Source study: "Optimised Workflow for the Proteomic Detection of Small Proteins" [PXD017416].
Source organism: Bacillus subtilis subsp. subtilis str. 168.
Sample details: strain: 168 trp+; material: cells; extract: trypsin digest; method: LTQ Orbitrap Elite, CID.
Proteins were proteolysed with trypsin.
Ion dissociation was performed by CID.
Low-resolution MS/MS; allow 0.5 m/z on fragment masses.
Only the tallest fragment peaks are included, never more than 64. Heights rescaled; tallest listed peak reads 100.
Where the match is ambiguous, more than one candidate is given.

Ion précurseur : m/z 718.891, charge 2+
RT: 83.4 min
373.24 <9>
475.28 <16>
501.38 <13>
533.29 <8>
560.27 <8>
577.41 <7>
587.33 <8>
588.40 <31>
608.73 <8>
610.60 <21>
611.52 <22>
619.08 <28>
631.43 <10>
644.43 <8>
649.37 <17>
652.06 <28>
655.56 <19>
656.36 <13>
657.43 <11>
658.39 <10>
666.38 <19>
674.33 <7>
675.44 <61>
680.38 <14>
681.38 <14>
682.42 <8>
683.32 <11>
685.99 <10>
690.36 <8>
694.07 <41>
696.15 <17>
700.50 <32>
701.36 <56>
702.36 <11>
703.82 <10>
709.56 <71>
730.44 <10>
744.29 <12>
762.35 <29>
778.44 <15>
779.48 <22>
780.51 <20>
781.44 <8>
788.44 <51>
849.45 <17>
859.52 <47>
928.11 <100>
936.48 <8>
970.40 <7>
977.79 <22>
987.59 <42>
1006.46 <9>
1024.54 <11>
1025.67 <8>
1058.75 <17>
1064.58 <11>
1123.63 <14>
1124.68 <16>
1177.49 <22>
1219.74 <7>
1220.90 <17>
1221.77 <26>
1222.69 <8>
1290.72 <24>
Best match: GYSAAQALSSQILK (secure)
Explained intensity: 39%
Bond coverage: 12 of 13
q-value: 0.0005
Termini: one end was not made by the enzyme
Order not fixed by the main ion series: S3-A4
Ion assignments: 373.24 y3 | 501.38 y4 | 560.27 b6-H2O | 588.40 y5 | 608.73 y12²⁺ | 649.37 b7 | 675.44 y6 | 690.36 y13²⁺ | 709.56 p-H2O²⁺ | 744.29 b8-H2O | 762.35 b8 | 788.44 y7 | 849.45 b9 | 859.52 y8 | 936.48 b10 | 987.59 y9 | 1058.75 y10 | 1064.58 b11 | 1177.49 b12 | 1290.72 b13